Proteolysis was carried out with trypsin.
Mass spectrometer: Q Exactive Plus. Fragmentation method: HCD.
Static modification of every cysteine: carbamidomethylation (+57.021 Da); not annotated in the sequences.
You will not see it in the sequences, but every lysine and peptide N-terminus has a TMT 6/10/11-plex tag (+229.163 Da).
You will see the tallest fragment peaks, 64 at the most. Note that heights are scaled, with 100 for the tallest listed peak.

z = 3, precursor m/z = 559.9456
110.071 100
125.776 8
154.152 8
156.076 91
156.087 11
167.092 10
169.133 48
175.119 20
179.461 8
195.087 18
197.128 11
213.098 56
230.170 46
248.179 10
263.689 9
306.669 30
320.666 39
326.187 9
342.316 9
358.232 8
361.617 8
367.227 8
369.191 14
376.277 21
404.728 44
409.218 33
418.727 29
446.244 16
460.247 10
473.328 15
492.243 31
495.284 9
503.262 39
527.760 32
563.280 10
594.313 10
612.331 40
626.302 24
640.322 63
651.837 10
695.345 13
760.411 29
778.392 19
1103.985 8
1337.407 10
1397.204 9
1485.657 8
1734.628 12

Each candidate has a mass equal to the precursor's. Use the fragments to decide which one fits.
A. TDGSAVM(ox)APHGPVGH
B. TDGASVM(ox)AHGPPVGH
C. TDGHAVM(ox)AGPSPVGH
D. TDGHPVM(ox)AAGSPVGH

D = TDGHPVM(ox)AAGSPVGH. For the b and y ions, the match counts are 6 for A, 6 for B, 7 for C and 13 for D.

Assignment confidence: firm
Marked peaks:
  110.071 Imm-H
  156.076 y1
  169.133 int. PV-CO
  195.087 y2-H2O
  197.128 int. PV
  213.098 y2
  230.170 cleaved tag
  320.666 b4++
  369.191 b5++
  409.218 y4
  418.727 b6++
  446.244 b2
  492.243 b7++
  503.262 b3
  527.760 b8++
  563.280 b9++
  612.331 a4
  626.302 b11-H2O++
  640.322 b4
  695.345 y8